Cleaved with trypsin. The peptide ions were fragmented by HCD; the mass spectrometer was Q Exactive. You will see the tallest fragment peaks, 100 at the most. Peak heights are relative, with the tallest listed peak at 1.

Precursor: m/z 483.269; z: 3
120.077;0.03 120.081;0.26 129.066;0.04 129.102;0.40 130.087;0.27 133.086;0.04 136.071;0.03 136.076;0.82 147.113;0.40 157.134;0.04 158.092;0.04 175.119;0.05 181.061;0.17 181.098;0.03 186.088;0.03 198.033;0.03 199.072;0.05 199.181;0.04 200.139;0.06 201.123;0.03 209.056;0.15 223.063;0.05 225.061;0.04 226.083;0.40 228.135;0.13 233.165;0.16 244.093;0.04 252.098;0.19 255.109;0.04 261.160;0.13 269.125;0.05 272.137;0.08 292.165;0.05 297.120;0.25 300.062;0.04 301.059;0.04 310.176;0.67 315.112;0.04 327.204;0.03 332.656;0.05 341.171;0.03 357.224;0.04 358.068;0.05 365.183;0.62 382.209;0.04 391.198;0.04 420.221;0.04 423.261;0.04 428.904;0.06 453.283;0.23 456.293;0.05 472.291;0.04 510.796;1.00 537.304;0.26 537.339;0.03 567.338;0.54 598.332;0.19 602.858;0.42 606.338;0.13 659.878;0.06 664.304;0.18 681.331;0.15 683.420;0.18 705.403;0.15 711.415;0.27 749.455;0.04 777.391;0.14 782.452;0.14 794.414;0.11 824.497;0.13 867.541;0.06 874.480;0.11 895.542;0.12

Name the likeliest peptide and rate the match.
ENAIDRLVNIYK
Estimated confidence: 99%

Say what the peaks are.
129.102: y1-H2O, 130.087: y1-NH3, 136.076: Imm-Y, 147.113: y1, 158.092: int NA-CO, 186.088: int NA, 200.139: int NI-CO, 226.083: b2-H2O, 228.135: int NI, 244.093: b2, 272.137: int DR, 292.165: y2-H2O, 297.120: b3-H2O, 310.176: y2, 327.204: int LVN, 341.171: b6-H2O 2+, 391.198: int NIY, 423.261: y3, 453.283: y7 2+, 510.796: y8 2+, 537.304: y4, 567.338: y9 2+, 602.858: y10 2+, 659.878: y11 2+, 681.331: b6-H2O, 749.455: y6, 794.414: b7-H2O

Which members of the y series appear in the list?
y1, y2, y3, y4, y6, y7, y8, y9, y10 and y11.

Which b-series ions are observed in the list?
b2.

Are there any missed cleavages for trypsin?
Yes; the enzyme missed 1, after R6.